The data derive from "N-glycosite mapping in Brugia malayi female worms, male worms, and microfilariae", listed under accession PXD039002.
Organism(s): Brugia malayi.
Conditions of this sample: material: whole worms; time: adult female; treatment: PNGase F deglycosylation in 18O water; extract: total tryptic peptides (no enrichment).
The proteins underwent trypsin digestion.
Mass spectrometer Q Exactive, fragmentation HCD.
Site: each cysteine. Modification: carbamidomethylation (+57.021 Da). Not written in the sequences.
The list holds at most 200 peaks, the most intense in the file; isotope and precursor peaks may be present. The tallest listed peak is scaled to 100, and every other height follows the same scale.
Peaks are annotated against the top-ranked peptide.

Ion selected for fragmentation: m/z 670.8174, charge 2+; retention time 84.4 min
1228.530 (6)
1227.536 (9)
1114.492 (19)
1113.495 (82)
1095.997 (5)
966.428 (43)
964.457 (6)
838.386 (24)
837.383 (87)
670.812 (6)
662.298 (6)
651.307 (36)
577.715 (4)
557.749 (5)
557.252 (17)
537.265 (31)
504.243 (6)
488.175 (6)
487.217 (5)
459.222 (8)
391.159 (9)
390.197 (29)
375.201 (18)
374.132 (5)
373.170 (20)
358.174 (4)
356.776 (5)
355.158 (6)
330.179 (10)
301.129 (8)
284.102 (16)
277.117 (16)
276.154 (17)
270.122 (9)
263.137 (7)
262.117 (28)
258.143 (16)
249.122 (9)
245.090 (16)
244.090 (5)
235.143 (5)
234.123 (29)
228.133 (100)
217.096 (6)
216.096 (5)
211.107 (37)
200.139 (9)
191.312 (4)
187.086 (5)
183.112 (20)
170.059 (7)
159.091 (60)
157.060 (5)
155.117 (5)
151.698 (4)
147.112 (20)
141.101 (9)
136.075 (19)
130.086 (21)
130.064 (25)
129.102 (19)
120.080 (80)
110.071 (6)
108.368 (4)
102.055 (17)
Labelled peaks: {"147.112": "y1 +K", "276.154": "y2 +E", "390.197": "y3 +N", "537.265": "y4 +F", "651.307": "y5 +N", "837.383": "y6 +W", "966.428": "y7 +E", "1113.495": "y8 +F", "557.252": "y8^2", "1227.536": "y9 +N", "228.133": "b2 +IN", "375.201": "b3 +F", "504.243": "b4 +E", "129.102": "y1-18", "130.086": "y1-17", "258.143": "y2-18", "373.170": "y3-17", "211.107": "b2-17", "358.174": "b3-17", "487.217": "b4-17", "200.139": "a2", "662.298": "precursor-17^2", "670.812": "precursor^2", "216.096": "internal NE-28", "234.123": "internal NF-28", "244.090": "internal NE", "249.122": "internal FE-28", "262.117": "internal NF", "277.117": "internal FE", "301.129": "internal WN", "391.159": "internal NFE", "102.055": "immonium E", "120.080": "immonium F", "159.091": "immonium W", "557.749": "y8^2+i", "838.386": "y6+i", "1114.492": "y8+i", "1228.530": "y9+i"}
Sequences that fit:
  INFEWNFNEK, 99%
Modifications: none | Elemental formula: C63H85N15O18 | Calculated monoisotopic mass: 1339.6197 Da | Mass error: +0.4 ppm | Intensity explained: 81% | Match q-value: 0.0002 | Protein match: TAR DNA-binding protein 43 N-terminal domain-containing protein (Bm9363, A0A4E9F1C6) | Position in protein: 779-788 | Observed mass: 1339.620 Da